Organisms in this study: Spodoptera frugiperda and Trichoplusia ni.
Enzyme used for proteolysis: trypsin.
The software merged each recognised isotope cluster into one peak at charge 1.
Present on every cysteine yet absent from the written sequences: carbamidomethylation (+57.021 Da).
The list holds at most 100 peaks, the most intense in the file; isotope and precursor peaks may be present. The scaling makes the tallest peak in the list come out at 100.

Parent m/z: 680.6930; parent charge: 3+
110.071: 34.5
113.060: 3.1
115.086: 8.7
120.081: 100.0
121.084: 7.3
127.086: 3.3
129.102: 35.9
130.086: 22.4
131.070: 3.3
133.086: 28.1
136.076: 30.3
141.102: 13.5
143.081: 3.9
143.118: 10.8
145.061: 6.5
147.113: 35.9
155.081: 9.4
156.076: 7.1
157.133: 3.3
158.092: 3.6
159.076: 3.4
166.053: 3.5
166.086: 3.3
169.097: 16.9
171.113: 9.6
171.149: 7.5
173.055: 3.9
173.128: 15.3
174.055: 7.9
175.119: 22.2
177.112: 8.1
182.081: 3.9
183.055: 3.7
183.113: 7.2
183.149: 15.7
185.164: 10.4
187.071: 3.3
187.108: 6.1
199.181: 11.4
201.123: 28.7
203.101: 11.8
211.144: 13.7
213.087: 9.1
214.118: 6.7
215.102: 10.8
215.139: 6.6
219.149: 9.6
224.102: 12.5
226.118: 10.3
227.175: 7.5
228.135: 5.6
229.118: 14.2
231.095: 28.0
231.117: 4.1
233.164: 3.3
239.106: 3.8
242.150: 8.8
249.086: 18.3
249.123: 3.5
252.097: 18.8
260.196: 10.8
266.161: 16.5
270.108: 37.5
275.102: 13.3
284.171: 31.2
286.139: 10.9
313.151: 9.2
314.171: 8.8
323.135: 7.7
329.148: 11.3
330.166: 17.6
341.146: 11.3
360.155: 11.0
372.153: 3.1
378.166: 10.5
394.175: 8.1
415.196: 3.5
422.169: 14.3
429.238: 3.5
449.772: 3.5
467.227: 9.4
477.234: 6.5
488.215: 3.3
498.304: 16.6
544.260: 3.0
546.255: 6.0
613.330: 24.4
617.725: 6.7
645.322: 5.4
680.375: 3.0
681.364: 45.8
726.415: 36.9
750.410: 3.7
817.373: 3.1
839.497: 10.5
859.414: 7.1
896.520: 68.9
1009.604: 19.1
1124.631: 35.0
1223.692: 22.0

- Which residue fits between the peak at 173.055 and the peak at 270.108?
  The spacing of 97.053 matches proline (P), whose residue mass is 97.053.

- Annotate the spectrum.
  y1 +K (147.113); y2 +H (284.171); y4 +TL (498.304); y5 +D (613.330); y6 +L (726.415); y7 +L (839.497); y8 +G (896.520); y9 +I (1009.604); y10 +D (1124.631); y11 +V (1223.692); b2 +DG (173.055); b3 +P (270.108); b4 +A (341.146); b5 +F (488.215); b8 +TEV (817.373); y1-H2O (129.102); y1-NH3 (130.086); y2-H2O (266.161); b3-H2O (252.097); b4-H2O (323.135); a2 (145.061); a4 (313.151); internal-GP-CO (127.086); internal-PA-CO (141.102); internal-IG-CO (143.118); internal-GP (155.081); internal-PA (169.097); internal-IG (171.113); internal-VD-CO (187.108); internal-LL-CO (199.181); internal-EV-CO (201.123); internal-VD (215.102); internal-TL (215.139); internal-GPA (226.118); internal-LL (227.175); internal-EV (229.118); internal-FT (249.123); internal-DIG (286.139); internal-VVD (314.171); internal-TEV (330.166); internal-FTE-H2O (360.155); internal-FTE (378.166); internal-DTLH (467.227); internal-FTEV (477.234); internal-PAFTE (546.255); internal-PAFTEV (645.322); imm. H (110.071); imm. F (120.081); imm. F iso1 (121.084)

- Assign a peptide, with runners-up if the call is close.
  DGPAFTEVVDIGLLDTLHK (prob. 0.99)

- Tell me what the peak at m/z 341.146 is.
  m/z 341.146 represents b4, namely the first 4 residues (DGPA), charge 1+.

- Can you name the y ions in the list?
  y1, y2, y4, y5, y6, y7, y8, y9, y10 and y11.

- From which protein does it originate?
  Uncharacterized protein CG7065 isoform X1 (LOC118262423, A0A9R0CUE5, Spodoptera frugiperda), residues 284 to 302.

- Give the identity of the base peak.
  The peak at m/z 120.081 comes from imm. F, that is, the immonium ion of phenylalanine.